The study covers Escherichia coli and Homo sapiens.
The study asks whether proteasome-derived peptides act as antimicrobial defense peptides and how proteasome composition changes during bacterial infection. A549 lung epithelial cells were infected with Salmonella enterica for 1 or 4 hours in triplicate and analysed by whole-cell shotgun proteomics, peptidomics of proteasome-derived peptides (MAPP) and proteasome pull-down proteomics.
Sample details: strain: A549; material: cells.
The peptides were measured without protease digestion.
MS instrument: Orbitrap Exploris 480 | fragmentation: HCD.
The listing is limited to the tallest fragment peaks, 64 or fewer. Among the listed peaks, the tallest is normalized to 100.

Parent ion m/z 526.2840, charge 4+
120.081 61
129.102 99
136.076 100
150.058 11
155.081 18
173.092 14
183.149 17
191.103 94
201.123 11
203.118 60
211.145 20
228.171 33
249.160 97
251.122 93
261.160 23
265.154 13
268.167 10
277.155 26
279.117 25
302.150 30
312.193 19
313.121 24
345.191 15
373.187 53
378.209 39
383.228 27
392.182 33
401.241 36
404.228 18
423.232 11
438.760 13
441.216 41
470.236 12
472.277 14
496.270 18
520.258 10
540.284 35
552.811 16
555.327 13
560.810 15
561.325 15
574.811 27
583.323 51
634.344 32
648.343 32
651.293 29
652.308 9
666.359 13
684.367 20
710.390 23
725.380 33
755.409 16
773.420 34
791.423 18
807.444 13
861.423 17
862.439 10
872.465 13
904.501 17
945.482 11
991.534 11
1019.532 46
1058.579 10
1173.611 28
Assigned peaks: 150.058 [y1]; 313.121 [y2]; 441.216 [y3]; 540.284 [y4]; 710.390 [y6]; 807.444 [y7]; 404.228 [y7++]; 277.155 [b2]; 392.182 [b3]; 574.811 [b9++]; 648.343 [b10++]; 725.380 [b12++]; 249.160 [a2]; 268.167 [internal PGL]; 302.150 [internal FPG]; 120.081 [imm. F]; 136.076 [imm. Y]
Candidate: YIDLKDRPFFPGLVKYM [0.99]
Bonds covered: 10 of 16
Observed mass: 2101.107 Da
Further peaks fit a co-eluting peptide: FMPGFAPLTA, 2+, precursor 526.27. Ions: 191.103 [y2]; 279.117 [b2]; 401.241 [y4]; 472.277 [y5]; 651.293 [b6]; 773.420 [y8]